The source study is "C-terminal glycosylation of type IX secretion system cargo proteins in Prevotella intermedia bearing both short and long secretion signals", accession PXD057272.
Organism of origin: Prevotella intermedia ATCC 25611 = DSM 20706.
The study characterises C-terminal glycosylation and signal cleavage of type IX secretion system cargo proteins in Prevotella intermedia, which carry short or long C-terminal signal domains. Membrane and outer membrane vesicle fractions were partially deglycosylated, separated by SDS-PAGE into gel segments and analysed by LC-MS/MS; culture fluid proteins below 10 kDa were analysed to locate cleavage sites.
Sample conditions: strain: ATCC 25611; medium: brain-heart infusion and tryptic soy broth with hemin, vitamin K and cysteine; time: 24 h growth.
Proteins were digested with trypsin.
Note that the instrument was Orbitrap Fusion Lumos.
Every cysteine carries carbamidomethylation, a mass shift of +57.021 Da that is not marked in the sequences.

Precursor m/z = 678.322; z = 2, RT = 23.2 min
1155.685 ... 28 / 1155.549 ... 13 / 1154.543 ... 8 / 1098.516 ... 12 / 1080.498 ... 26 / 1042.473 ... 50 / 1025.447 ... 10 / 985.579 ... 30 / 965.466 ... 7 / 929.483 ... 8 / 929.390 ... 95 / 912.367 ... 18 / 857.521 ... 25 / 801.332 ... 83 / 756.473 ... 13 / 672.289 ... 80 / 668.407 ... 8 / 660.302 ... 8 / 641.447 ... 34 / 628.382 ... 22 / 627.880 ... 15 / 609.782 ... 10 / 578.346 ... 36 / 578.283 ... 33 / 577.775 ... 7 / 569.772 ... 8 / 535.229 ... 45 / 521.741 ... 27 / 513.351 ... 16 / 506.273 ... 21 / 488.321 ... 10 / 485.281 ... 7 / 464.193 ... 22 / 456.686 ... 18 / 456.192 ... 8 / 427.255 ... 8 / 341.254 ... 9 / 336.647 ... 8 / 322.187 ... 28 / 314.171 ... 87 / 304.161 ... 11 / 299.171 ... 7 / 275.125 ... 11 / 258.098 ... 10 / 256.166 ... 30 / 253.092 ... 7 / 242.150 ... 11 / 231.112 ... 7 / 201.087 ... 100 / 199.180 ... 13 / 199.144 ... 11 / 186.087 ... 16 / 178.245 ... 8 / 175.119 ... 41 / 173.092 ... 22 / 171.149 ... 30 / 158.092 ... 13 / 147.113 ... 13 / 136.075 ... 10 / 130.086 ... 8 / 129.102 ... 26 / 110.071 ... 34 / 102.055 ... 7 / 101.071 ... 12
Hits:
#1 AELLQEHACER 0.99
Modifications: only the fixed ones
Molecular formula: C55H90N18O20S
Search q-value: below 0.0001
Identified fragments:
m/z 201.09: b2
m/z 929.39: y7
m/z 314.17: b3
m/z 801.33: y6
m/z 672.29: y5
m/z 1042.47: y8
m/z 535.23: y4
m/z 175.12: y1
m/z 110.07: imm(H)
m/z 578.28: y9(2+)
m/z 521.74: y8(2+)
m/z 173.09: a2
m/z 464.19: y3
m/z 912.37: y7-NH3
m/z 456.69: y7-NH3(2+)
m/z 158.09: y1-NH3
m/z 1155.55: y9
m/z 101.07: imm(Q)
m/z 304.16: y2
m/z 242.15: int. LQ
m/z 1025.45: y8-NH3
m/z 427.26: b4
m/z 456.19: y7-H2O(2+)
m/z 569.77: y9-NH3(2+)
m/z 336.65: y5(2+)
m/z 102.06: imm(E)
Probable co-eluting peptide: VVGLQTDKPLKR/2 at m/z 677.41, with b2 199.14, b3 256.17, y4 513.35, y5 641.45, y6 756.47, y7 857.52, y8 985.58, y10 1155.69